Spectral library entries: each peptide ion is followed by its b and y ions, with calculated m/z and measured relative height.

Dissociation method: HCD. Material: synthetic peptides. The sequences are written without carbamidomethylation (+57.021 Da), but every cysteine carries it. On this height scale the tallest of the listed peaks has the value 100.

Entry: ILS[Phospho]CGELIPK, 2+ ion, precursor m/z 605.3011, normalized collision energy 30
BEGIN PEAKS
147.11   7.0 [y1]
227.18   17.0 [b2]
244.17   100.0 [y2]
357.25   9.0 [y3]
394.17   4.0 [b3]
470.33   4.0 [y4]
548.76   4.0 [y9^2]
599.38   3.0 [y5]
656.40   10.0 [y6]
740.27   3.0 [b6]
816.43   10.0 [y7]
853.35   2.0 [b7]
966.44   1.0 [b8]
983.43   36.0 [y8]
1096.51   3.0 [y9]
END PEAKS

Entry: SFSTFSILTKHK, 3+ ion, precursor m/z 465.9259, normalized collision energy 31
BEGIN PEAKS
147.11   34.8 [y1]
235.11   52.2 [b2]
284.17   43.5 [y2]
412.27   8.7 [y3]
413.76   8.7 [y7^2]
423.19   13.0 [b4]
487.30   34.8 [y8^2]
513.31   34.8 [y4]
537.82   17.4 [y9^2]
556.80   4.3 [b10^2]
581.33   100.0 [y10^2]
626.40   47.8 [y5]
654.87   8.7 [y11^2]
739.48   21.7 [y6]
826.51   47.8 [y7]
973.58   21.7 [y8]
END PEAKS

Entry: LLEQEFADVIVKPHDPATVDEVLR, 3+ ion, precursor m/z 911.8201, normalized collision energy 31
BEGIN PEAKS
175.12   14.0 [y1]
227.18   39.0 [b2]
288.20   2.0 [y2]
356.22   11.0 [b3]
387.27   5.0 [y3]
484.28   6.0 [b4]
500.28   2.0 [y9^2]
516.31   22.0 [y4]
613.32   9.0 [b5]
626.32   13.0 [y11^2]
631.34   7.0 [y5]
674.85   24.0 [y12^2]
738.89   22.0 [y13^2]
760.39   3.0 [b6]
788.43   8.0 [y14^2]
831.46   8.0 [y7]
844.97   14.0 [y15^2]
894.50   17.0 [y16^2]
902.49   5.0 [y8]
946.45   5.0 [b8]
952.02   15.0 [y17^2]
987.54   22.0 [y18^2]
999.55   100.0 [y9]
1045.52   2.0 [b9]
1061.07   19.0 [y19^2]
1114.57   17.0 [y10]
1125.59   18.0 [y20^2]
1158.60   3.0 [b10]
1189.62   7.0 [y21^2]
1251.63   9.0 [y11]
1254.14   10.0 [y22^2]
1257.67   2.0 [b11]
1348.69   80.0 [y12]
1476.78   15.0 [y13]
1575.85   7.0 [y14]
1688.93   3.0 [y15]
END PEAKS

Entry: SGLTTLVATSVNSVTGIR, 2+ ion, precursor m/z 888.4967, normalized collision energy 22
BEGIN PEAKS
175.12   12.8 [y1]
288.20   2.1 [y2]
345.22   14.9 [y3]
359.19   6.4 [b4]
446.27   21.3 [y4]
460.24   6.4 [b5]
545.34   10.6 [y5]
573.32   31.9 [b6]
632.37   12.8 [y6]
672.39   40.4 [b7]
743.43   27.7 [b8]
746.42   29.8 [y7]
759.93   2.1 [y15^2]
844.48   19.2 [b9]
845.48   34.0 [y8]
931.51   4.3 [b10]
932.52   46.8 [y9]
1033.56   61.7 [y10]
1104.60   100.0 [y11]
1144.62   4.3 [b12]
1203.67   63.8 [y12]
1231.65   2.1 [b13]
1316.75   14.9 [y13]
1330.72   4.3 [b14]
1417.80   6.4 [y14]
1431.77   4.3 [b15]
1601.87   6.4 [b17]
END PEAKS

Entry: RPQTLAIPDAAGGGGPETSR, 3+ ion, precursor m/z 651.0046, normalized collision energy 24
BEGIN PEAKS
262.15   2.0 [y2]
295.15   5.0 [y5^2]
323.66   2.0 [y6^2]
334.20   5.0 [b6^2]
352.17   2.0 [y7^2]
363.20   3.0 [y3]
380.68   3.0 [y8^2]
390.74   5.0 [b7^2]
409.19   8.0 [y9^2]
439.27   2.0 [b8^2]
444.71   8.0 [y10^2]
480.23   3.0 [y11^2]
496.78   11.0 [b9^2]
532.30   27.0 [b10^2]
567.82   13.0 [b11^2]
586.27   60.0 [y13^2]
589.29   13.0 [y5]
596.33   6.0 [b12^2]
624.84   4.0 [b13^2]
642.81   2.0 [y14^2]
646.32   13.0 [y6]
653.35   3.0 [b14^2]
667.39   20.0 [b6]
681.86   2.0 [b15^2]
703.34   17.0 [y7]
760.36   27.0 [y8]
780.47   100.0 [b7]
817.38   67.0 [y9]
888.42   15.0 [y10]
959.45   4.0 [y11]
992.55   9.0 [b9]
1063.59   7.0 [b10]
1074.48   4.0 [y12]
1134.63   5.0 [b11]
1171.53   9.0 [y13]
END PEAKS

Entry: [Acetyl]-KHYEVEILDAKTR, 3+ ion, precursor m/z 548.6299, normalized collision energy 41
BEGIN PEAKS
171.11   12.0 [b1]
175.12   44.0 [y1]
202.63   2.0 [y3^2]
238.15   12.0 [y4^2]
276.17   26.0 [y2]
295.67   8.0 [y5^2]
300.64   2.0 [b4^2]
308.17   5.0 [b2]
350.18   3.0 [b5^2]
352.21   5.0 [y6^2]
404.26   24.0 [y3]
414.70   1.0 [b6^2]
471.24   12.0 [b3]
475.30   100.0 [y4]
590.33   89.0 [y5]
600.28   18.0 [b4]
699.35   12.0 [b5]
703.41   50.0 [y6]
816.49   13.0 [y7]
828.39   18.0 [b6]
941.47   3.0 [b7]
945.54   7.0 [y8]
1044.60   3.0 [y9]
1173.65   2.0 [y10]
END PEAKS

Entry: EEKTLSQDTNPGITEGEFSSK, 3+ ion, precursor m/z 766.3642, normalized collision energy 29
BEGIN PEAKS
147.11   16.0 [y1]
234.14   8.0 [y2]
259.09   12.0 [b2]
321.18   12.0 [y3]
468.25   16.0 [y4]
488.24   8.0 [b4]
576.28   76.0 [y11^2]
654.31   44.0 [y6]
707.35   8.0 [b13^2]
757.87   28.0 [b14^2]
783.35   28.0 [y7]
884.40   100.0 [y8]
931.44   8.0 [b8]
997.48   28.0 [y9]
1032.48   8.0 [b9]
1054.51   24.0 [y10]
1146.53   28.0 [b10]
1151.56   68.0 [y11]
1265.60   12.0 [y12]
1300.60   8.0 [b12]
END PEAKS

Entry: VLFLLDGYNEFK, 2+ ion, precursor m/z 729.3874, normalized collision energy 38
BEGIN PEAKS
147.11   16.0 [y1]
213.16   100.0 [b2]
294.18   29.0 [y2]
360.23   42.0 [b3]
423.22   8.0 [y3]
473.31   5.0 [b4]
537.27   20.0 [y4]
700.33   7.0 [y5]
757.35   45.0 [y6]
872.38   38.0 [y7]
985.46   33.0 [y8]
1098.55   15.0 [y9]
1245.61   11.0 [y10]
END PEAKS

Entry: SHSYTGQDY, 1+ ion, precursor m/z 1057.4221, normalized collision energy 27
BEGIN PEAKS
225.10   69.0 [b2]
312.13   52.0 [b3]
425.17   10.0 [y3]
475.19   36.0 [b4]
482.19   14.0 [y4]
576.24   54.0 [b5]
583.24   26.0 [y5]
633.26   29.0 [b6]
746.30   22.0 [y6]
761.32   65.0 [b7]
833.33   31.0 [y7]
876.35   100.0 [b8]
970.39   18.0 [y8]
END PEAKS